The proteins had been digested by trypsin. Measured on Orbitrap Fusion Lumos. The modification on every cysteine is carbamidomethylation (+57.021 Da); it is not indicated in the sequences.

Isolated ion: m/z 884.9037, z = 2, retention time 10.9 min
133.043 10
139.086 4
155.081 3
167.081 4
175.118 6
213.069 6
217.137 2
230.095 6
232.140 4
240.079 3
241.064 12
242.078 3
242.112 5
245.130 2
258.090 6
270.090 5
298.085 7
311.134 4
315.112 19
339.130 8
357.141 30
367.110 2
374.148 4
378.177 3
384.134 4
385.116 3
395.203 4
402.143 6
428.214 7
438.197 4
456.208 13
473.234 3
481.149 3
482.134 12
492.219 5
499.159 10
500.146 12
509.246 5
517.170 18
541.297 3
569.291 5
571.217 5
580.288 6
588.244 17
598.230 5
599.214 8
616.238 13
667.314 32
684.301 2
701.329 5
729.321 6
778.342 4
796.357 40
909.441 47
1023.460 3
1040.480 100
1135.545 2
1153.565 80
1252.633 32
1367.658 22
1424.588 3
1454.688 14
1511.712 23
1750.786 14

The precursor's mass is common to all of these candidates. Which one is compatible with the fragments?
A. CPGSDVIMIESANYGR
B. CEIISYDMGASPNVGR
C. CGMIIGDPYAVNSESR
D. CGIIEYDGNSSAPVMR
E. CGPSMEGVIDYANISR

Select A (CPGSDVIMIESANYGR). b and y ions that find a matching peak: 20 for A, 2 for B, 1 for C, 1 for D and 5 for E.

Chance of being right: 99%
Peak identities: 1040.480 is y(9)+ | 1153.565 is y(10)+ | 909.441 is y(8)+ | 796.357 is y(7)+ | 667.314 is y(6)+ | 1252.633 is y(11)+ | 357.141 is internal-PGSD | 1511.712 is y(14)+ | 1367.658 is y(12)+ | 315.112 is b(3)+ | 517.170 is b(5)+ | 588.244 is a(6)+ | 1454.688 is y(13)+ | 456.208 is internal-PGSDV | 616.238 is b(6)+ | 499.159 is b(5)-H2O+ | 133.043 is a(1)+ | 230.095 is a(2)+ | 402.143 is b(4)+ | 258.090 is b(2)+ | 729.321 is b(7)+ | 580.288 is y(5)+ | 175.118 is y(1)+ | 509.246 is y(4)+ | 492.219 is y(4)-NH3+ | 569.291 is internal-PGSDVI | 598.230 is b(6)-H2O+ | 701.329 is a(7)+ | 242.112 is internal-PGS | 384.134 is b(4)-H2O+ | 778.342 is y(7)-H2O+ | 395.203 is y(3)+ | 232.140 is y(2)+ | 374.148 is a(4)+ | 155.081 is internal-PG | 1023.460 is y(9)-NH3+ | 378.177 is y(3)-NH3+ | 240.079 is b(2)-H2O+ | 1135.545 is y(10)-H2O+ | 217.137 is internal-IM-CO | 245.130 is internal-IM